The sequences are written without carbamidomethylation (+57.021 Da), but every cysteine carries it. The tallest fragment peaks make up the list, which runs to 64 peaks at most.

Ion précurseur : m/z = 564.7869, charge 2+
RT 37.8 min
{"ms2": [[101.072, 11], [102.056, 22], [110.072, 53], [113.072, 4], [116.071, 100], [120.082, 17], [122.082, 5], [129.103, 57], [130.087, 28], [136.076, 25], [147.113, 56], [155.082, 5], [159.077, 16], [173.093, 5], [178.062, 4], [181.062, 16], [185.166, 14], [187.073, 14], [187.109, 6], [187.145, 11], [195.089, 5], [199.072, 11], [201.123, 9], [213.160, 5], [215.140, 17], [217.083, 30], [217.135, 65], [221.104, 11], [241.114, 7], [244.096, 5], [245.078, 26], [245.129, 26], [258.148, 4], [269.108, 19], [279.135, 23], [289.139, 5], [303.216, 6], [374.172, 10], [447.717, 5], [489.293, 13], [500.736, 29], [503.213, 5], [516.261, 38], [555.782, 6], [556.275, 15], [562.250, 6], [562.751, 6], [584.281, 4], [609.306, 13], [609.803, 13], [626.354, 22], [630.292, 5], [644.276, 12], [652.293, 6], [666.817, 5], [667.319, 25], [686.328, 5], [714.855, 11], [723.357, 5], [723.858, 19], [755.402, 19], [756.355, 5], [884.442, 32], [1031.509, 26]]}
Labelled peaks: 102.056 = Imm-E; 110.072 = Imm-H; 120.082 = Imm-F; 129.103 = y1-H2O; 130.087 = y1-NH3; 147.113 = y1; 217.135 = a2; 245.129 = b2; 303.216 = y2; 374.172 = b3; 489.293 = y3; 503.213 = b4; 516.261 = y7++; 555.782 = p-H2O++; 556.275 = p-NH3++; 626.354 = y4; 755.402 = y5; 884.442 = y6; 1031.509 = y7
Top hit: PFEEHWRK (prob. 99%)
Calculated mass: 1127.5512 Da; Error: +7.1 ppm; Bonds covered: 7 of 7; Source protein: Succinate dehydrogenase [ubiquinone] flavoprotein subunit, mitochondrial (SDHA, P31040); Location: 617-624; Organism: Homo sapiens

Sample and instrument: Species sampled: Homo sapiens. Experimental condition: method: Q Exactive, LC-MS/MS. Proteolysis: trypsin. Precursors were fragmented using HCD.